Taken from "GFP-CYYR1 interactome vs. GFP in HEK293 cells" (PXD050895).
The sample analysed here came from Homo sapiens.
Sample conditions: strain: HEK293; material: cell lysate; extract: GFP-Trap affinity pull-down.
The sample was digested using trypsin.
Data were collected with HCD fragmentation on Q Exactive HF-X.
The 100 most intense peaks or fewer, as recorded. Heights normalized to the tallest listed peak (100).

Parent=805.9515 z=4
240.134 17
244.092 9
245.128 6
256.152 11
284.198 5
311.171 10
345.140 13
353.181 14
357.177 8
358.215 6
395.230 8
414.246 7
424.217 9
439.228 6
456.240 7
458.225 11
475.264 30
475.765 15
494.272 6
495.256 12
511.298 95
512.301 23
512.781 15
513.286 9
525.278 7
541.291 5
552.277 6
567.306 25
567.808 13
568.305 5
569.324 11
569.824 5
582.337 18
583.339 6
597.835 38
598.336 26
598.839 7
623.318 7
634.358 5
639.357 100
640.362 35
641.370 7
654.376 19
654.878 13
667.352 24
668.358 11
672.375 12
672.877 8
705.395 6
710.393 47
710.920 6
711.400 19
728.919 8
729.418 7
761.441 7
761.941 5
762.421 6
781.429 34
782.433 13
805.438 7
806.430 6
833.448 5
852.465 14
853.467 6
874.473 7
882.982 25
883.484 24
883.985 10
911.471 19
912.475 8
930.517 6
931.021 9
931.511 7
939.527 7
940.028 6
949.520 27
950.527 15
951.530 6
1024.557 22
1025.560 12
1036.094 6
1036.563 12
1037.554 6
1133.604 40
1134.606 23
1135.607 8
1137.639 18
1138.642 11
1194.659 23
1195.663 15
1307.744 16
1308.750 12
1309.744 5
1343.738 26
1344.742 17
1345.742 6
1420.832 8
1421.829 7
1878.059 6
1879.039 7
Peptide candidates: {"VRGPDAAPFLLGLLTNELPLPSPAAAGAPPAAR": "secure, 99%"}
Elemental formula: C147H238N40O41 | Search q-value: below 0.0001 | Protein: Iron-sulfur cluster assembly factor IBA57, mitochondrial (IBA57, Q5T440) | Taxon: Homo sapiens
Peaks accounted for: 414.25 y(4)+, 511.30 y(5)+, 256.15 y(5)++, 582.34 y(6)+, 639.36 y(7)+, 710.39 y(8)+, 781.43 y(9)+, 852.47 y(10)+, 949.52 y(11)+, 475.26 y(11)++, 1133.60 y(13)+, 567.31 y(13)++, 1343.74 y(15)+, 672.38 y(15)++, 728.92 y(16)++, 525.28 b(5)+, 667.35 b(7)+, 911.47 b(9)+, 456.24 b(9)++, 1024.56 b(10)+, 512.78 b(10)++, 1137.64 b(11)+, 569.32 b(11)++, 1194.66 b(12)+, 597.84 b(12)++, 1307.74 b(13)+, 654.38 b(13)++, 1420.83 b(14)+, 710.92 b(14)++, 761.44 b(15)++, 882.98 b(17)++, 1878.06 b(18)+, 939.53 b(18)++, 494.27 y(5)-NH3+, 874.47 b(17)-NH3++, 930.52 b(18)-H2O++, 931.02 b(18)-NH3++, 240.13 internal AAP, 244.09 internal NE, 245.13 internal PF, 284.20 internal LLG, 311.17 internal PAAA, 345.14 internal TNE, 353.18 internal PSPA, 357.18 internal NEL, 395.23 internal PLPS, 424.22 internal PSPAA, 439.23 internal PAAAGA, 458.23 internal LTNE, 495.26 internal PSPAAA, 475.77 y(11)++ iso1, 512.30 y(5)+ iso1, 513.29 b(10)++ iso1, 567.81 y(13)++ iso1, 568.31 y(13)++ iso2, 569.82 b(11)++ iso1, 583.34 y(6)+ iso1, 598.34 b(12)++ iso1, 598.84 b(12)++ iso2, 640.36 y(7)+ iso1, 641.37 y(7)+ iso2, 654.88 b(13)++ iso1, 668.36 b(7)+ iso1, 672.88 y(15)++ iso1, 711.40 y(8)+ iso1, 729.42 y(16)++ iso1, 761.94 b(15)++ iso1, 782.43 y(9)+ iso1, 853.47 y(10)+ iso1, 883.48 b(17)++ iso1, 883.99 b(17)++ iso2, 912.48 b(9)+ iso1, 940.03 b(18)++ iso1, 950.53 y(11)+ iso1, 951.53 y(11)+ iso2, 1025.56 b(10)+ iso1, 1134.61 y(13)+ iso1, 1135.61 y(13)+ iso2, 1138.64 b(11)+ iso1, 1195.66 b(12)+ iso1, 1308.75 b(13)+ iso1, 1309.74 b(13)+ iso2, 1344.74 y(15)+ iso1, 1345.74 y(15)+ iso2, 1421.83 b(14)+ iso1